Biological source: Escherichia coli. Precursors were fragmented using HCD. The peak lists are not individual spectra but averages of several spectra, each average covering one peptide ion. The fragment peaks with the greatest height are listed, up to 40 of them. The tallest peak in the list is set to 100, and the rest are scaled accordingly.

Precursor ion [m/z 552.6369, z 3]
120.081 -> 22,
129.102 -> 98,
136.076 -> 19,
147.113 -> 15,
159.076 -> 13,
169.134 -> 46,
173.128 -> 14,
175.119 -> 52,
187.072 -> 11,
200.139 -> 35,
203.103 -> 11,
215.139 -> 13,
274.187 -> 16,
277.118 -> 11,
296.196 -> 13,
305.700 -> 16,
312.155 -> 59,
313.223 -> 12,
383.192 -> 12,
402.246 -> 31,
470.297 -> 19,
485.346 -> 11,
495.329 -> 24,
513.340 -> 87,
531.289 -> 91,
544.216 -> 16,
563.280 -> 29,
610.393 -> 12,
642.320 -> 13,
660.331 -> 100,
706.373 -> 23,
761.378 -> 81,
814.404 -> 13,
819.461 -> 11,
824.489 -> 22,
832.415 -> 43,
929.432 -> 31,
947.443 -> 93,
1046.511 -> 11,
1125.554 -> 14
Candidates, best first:
* AKITVPVDATEEQVR 0.99
Chemical formula: C71H122N20O25
Theoretical neutral mass: 1654.8890 Da
Matched intensity: 76%
From protein: Leucine--tRNA ligase (leuS, P07813)
Protein positions: 812-826
Protein's organism: Escherichia coli
Order taken from the database: A1-K2, T4-V5
Peaks accounted for: 159.08 is internal DA-CO, 175.12 is y1, 187.07 is internal DA, 200.14 is b2, 215.14 is internal IT, 274.19 is y2, 296.20 is b3-NH3, 305.70 is b6²⁺, 312.16 is internal PVD, 313.22 is b3, 383.19 is internal PVDA, 402.25 is y3, 485.35 is a5, 495.33 is b5-H2O, 513.34 is b5, 531.29 is y4, 563.28 is y10-H2O²⁺, 610.39 is b6, 642.32 is y5-H2O, 660.33 is y5, 761.38 is y6, 814.40 is y7-H2O, 824.49 is b8, 832.42 is y7, 929.43 is y8-H2O, 947.44 is y8, 1046.51 is y9, 1125.55 is y10-H2O